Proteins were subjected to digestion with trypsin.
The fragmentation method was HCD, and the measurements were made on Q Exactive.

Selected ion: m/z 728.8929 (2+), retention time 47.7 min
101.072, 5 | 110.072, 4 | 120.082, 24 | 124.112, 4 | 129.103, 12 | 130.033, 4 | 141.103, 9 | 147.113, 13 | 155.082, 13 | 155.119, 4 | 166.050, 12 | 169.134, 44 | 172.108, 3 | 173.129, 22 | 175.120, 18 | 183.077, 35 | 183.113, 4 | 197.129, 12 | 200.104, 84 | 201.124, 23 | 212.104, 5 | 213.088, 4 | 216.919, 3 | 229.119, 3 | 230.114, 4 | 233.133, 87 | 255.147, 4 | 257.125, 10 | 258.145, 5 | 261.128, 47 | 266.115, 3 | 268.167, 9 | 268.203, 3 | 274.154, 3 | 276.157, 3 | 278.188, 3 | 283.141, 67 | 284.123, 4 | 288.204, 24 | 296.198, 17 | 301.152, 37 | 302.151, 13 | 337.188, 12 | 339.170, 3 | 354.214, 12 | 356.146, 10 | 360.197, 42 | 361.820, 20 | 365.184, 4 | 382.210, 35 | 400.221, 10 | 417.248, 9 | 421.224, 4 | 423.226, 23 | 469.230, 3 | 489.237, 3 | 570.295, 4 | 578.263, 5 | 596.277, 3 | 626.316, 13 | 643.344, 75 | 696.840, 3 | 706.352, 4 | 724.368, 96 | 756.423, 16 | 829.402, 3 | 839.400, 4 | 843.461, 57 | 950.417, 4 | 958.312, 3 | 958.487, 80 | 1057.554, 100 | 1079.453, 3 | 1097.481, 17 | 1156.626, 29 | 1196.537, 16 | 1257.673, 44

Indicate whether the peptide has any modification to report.
The answer is no.

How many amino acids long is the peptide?
13 amino acid residues.

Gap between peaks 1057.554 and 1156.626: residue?
Difference 99.072, in line with valine (V) (residue mass 99.068).

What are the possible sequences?
* AQTVVDSLPEELR | 99%

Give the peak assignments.
101.072 immonium Q | 172.108 a2 | 173.129 internal-TV-CO | 175.120 y1 | 183.077 b2-NH3 | 183.113 internal-TV-H2O | 200.104 b2 | 201.124 internal-TV | 212.104 internal-QT-H2O | 230.114 internal-QT | 283.141 b3-H2O | 284.123 b3-NH3 | 288.204 y2 | 301.152 b3 | 356.146 internal-PEE | 382.210 b4-H2O | 400.221 b4 | 417.248 y3 | 469.230 internal-LPEE | 626.316 y5-NH3 | 643.344 y5 | 756.423 y6 | 843.461 y7 | 958.487 y8 | 1057.554 y9 | 1156.626 y10 | 1257.673 y11

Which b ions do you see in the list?
b2, b3 and b4.

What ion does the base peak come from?
m/z 1057.554 is due to y9, that is, the last 9 residues (VDSLPEELR), charge 1+.